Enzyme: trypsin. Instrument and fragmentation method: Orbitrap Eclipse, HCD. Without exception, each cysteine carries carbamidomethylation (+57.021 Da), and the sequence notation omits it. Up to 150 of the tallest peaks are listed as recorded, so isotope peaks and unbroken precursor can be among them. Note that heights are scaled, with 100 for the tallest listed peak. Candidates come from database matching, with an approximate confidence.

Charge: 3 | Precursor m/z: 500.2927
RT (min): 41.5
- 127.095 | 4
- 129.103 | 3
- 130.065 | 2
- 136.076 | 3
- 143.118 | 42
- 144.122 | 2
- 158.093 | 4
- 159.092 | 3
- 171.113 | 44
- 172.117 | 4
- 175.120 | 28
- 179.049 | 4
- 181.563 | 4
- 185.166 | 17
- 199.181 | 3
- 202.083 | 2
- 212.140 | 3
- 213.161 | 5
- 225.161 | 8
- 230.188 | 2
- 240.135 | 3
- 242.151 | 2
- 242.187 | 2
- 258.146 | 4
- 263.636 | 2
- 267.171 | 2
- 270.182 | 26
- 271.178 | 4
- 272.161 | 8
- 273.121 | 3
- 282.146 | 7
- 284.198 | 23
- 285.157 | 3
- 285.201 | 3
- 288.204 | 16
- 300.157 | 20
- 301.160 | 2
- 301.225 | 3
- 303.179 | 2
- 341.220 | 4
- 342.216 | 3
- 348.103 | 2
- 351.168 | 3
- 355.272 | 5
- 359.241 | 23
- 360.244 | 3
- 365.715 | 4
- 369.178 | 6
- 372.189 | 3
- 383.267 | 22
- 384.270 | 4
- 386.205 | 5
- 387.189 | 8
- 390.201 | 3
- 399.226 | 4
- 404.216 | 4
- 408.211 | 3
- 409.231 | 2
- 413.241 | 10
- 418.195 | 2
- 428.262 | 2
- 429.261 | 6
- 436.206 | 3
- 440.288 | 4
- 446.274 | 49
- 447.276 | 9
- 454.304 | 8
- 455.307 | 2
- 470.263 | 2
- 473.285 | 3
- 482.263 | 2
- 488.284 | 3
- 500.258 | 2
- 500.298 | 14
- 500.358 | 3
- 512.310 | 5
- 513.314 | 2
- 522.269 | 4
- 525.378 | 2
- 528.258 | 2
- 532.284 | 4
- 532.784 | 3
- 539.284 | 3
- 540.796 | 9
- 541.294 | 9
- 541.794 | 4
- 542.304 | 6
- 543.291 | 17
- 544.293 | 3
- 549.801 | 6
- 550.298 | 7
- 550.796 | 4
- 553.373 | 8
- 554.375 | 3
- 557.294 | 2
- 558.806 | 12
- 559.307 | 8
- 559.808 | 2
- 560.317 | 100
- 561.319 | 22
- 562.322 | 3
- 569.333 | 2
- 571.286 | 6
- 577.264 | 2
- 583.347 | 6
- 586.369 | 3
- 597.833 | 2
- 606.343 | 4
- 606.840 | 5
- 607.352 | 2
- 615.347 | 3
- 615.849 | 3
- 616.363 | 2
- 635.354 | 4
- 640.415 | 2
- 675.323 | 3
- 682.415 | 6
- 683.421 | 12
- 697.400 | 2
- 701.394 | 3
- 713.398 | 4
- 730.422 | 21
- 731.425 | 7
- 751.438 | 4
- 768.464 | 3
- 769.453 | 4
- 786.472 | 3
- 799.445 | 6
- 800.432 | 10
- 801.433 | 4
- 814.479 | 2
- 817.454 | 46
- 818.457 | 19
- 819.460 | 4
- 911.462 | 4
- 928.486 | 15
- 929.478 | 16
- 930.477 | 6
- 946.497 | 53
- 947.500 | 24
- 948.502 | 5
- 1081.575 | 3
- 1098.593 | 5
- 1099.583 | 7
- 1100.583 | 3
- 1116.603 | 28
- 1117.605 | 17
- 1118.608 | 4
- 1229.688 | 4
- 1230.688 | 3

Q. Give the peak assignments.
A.
a2 143.12
a2 M+1 144.12
y1-NH3 158.09
b2 171.11
b2 M+1 172.12
y1 175.12
internal VI-CO 185.17
internal NS 202.08
internal VI 213.16
internal SK(ac)-H2O 240.14
a3 242.19
internal SK(ac) 258.15
b3 270.18
y2-NH3 271.18
internal SAI 272.16
internal NSA 273.12
internal K(ac)E-H2O 282.15
internal IK(ac) 284.20
internal K(ac)N 285.16
internal IK(ac) M+1 285.20
y2 288.20
internal K(ac)E 300.16
internal K(ac)E M+1 301.16
y3-NH3 342.22
a4 355.27
y3 359.24
y3 M+1 360.24
y6++ 365.72
internal K(ac)ES-H2O 369.18
internal SK(ac)N 372.19
b4 383.27
b4 M+1 384.27
internal NSAI 386.21
internal K(ac)ES 387.19
y7++ 409.23
internal IK(ac)E 413.24
y4-H2O 428.26
y4 446.27
y4 M+1 447.28
internal AVIK(ac) 454.30
internal AVIK(ac) M+1 455.31
internal VIK(ac)E 512.31
internal VIK(ac)E M+1 513.31
a5 525.38
y5-H2O 542.30
y5-NH3 543.29
y5-NH3 M+1 544.29
y9-H2O++ 549.80
y9-NH3++ 550.30
y9-NH3++ M+1 550.80
b5 553.37
b5 M+1 554.38
internal K(ac)ESK(ac) 557.29
y9++ 558.81
y9++ M+1 559.31
y9++ M+2 559.81
y5 560.32
y5 M+1 561.32
y5 M+2 562.32
b11++ 606.34
y10-NH3++ 606.84
y10++ 615.35
y10++ M+1 615.85
b6 682.42
y6-NH3 713.40
y6 730.42
y6 M+1 731.43
b7-H2O 751.44
b7 769.45
y7-H2O 799.45
y7-NH3 800.43
y7-NH3 M+1 801.43
y7 817.45
y7 M+1 818.46
y7 M+2 819.46
y8-H2O 928.49
y8-NH3 929.48
y8-NH3 M+1 930.48
y8 946.50
y8 M+1 947.50
y8 M+2 948.50
y9-H2O 1098.59
y9-NH3 1099.58
y9-NH3 M+1 1100.58
y9 1116.60
y9 M+1 1117.61
y9 M+2 1118.61
y10 1229.69
y10 M+1 1230.69

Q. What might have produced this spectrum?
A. VAVIK(ac)ESK(ac)NSAIR
Probability correct: 90%